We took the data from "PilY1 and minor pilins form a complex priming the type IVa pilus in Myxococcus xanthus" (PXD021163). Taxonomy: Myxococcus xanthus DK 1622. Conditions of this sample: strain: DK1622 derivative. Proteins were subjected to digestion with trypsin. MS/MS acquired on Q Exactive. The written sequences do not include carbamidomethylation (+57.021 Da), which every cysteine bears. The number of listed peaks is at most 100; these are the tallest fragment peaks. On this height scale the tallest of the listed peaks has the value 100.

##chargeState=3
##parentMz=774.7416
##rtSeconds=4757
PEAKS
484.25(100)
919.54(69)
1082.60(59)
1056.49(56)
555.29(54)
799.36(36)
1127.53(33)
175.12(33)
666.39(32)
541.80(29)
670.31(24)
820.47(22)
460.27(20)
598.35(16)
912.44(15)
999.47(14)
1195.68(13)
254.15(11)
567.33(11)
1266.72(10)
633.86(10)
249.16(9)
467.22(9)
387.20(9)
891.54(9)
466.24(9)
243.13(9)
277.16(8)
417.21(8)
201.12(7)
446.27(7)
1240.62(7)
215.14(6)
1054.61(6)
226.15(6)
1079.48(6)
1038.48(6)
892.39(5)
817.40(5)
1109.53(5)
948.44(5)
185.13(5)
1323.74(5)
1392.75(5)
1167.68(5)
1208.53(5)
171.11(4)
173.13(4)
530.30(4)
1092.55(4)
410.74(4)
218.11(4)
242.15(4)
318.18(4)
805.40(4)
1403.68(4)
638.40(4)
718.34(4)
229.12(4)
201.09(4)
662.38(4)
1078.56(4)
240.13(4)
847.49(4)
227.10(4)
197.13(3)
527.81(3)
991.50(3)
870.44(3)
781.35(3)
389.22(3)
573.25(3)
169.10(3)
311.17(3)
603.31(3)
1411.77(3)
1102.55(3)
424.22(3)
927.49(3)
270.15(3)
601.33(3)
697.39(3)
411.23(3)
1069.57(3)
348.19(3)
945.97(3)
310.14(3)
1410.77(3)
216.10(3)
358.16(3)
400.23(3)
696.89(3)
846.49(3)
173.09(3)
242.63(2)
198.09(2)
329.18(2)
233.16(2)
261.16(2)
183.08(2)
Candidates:
- RPALEVPGVYLAGSLEDAPPDR	0.99
Modifications: none; Theoretical neutral mass: 2321.2016 Da; Mass error: +0.6 ppm; Intensity explained: 86%; Bond coverage: 15 of 21; Protein: Uncharacterized protein (MXAN_5884, Q1D002); Residues: 138-159; Protein's organism: Myxococcus xanthus; Order not fixed by the main ion series: R1-E5, P7-G8, P20-D21
Interpreted peaks: 169.10: PA internal, 173.13: SL-CO internal, 175.12: y1, 185.13: AL internal, 197.13: VP internal, 198.09: AGS-H2O internal, 201.12: SL internal, 215.14: LE-CO internal, 216.10: AGS internal, 229.12: EV internal, 242.15: LAG internal, 242.63: y4 2+, 243.13: LE internal, 249.16: YL-CO internal, 254.15: VPG internal, 277.16: YL internal, 310.14: PPD internal, 329.18: LAGS internal, 348.19: YLA internal, 358.16: LED internal, 387.20: y3, 410.74: b8 2+, 417.21: PGVY internal, 460.27: b9 2+, 466.24: y4-H2O, 467.22: y4-NH3, 484.25: y4, 530.30: PGVYL internal, 541.80: b10 2+, 555.29: y5, 567.33: b5, 598.35: b11 2+, 601.33: PGVYLA internal, 633.86: b12 2+, 638.40: a6, 662.38: b13 2+, 666.39: b6, 670.31: y6, 696.89: b14-H2O 2+, 697.39: b14-H2O 2+ isotope, 781.35: y7-H2O, 799.36: y7, 820.47: b8, 891.54: a9, 912.44: y8, 919.54: b9, 999.47: y9, 1038.48: y10-H2O, 1054.61: a10, 1056.49: y10, 1082.60: b10, 1109.53: y11-H2O, 1127.53: y11, 1167.68: a11, 1195.68: b11, 1240.62: y12, 1266.72: b12, 1323.74: b13, 1392.75: b14-H2O, 1403.68: y13, 1410.77: b14, 1411.77: b14 isotope